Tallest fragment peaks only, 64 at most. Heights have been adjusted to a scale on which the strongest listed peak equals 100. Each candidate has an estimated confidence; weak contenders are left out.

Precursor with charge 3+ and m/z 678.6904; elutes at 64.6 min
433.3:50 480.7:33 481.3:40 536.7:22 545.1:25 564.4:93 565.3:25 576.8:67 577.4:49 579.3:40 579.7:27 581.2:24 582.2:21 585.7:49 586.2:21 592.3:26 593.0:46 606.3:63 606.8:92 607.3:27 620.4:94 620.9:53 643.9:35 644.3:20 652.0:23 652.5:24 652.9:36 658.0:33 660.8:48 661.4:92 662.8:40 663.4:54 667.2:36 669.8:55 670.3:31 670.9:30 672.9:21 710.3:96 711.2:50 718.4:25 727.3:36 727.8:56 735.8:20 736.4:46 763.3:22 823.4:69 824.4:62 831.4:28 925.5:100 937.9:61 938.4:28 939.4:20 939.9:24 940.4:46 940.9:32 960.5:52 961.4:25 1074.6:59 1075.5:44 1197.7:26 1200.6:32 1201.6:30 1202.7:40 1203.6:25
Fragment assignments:
581.2 y5
710.3 y6
823.4 y7
960.5 y8
480.7 y8++
545.1 y9++
735.8 y13++
564.4 b3
661.4 b4
718.4 b5
831.4 b6
1074.6 b8
606.8 b9++
663.4 b10++
727.8 b11++
672.9 precursor-H2O+++
565.3 b3 13C
711.2 y6 13C
961.4 y8 13C
1075.5 b8 13C
Top hit: (+304.21)-STAPGLNEHLEAFTSR (almost certain)
PTMs: a TMTpro tag on the N-terminus
Molecular formula: C82[13C]7H141N23[15N]2O29
Calculated mass: 2033.0503 Da
Precursor error: -0.4 ppm
Share of listed intensity explained: 36%

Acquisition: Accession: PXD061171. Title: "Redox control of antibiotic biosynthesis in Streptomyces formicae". The sample material stems from Streptomyces formicae. The sample: material: whole-cell biomass; medium: SFM agar; time: 5 days growth. The digest was prepared with trypsin. For these measurements the instrument was Orbitrap Eclipse and fragmentation was done by CID. MS2 resolution: low (0.5 m/z tolerance).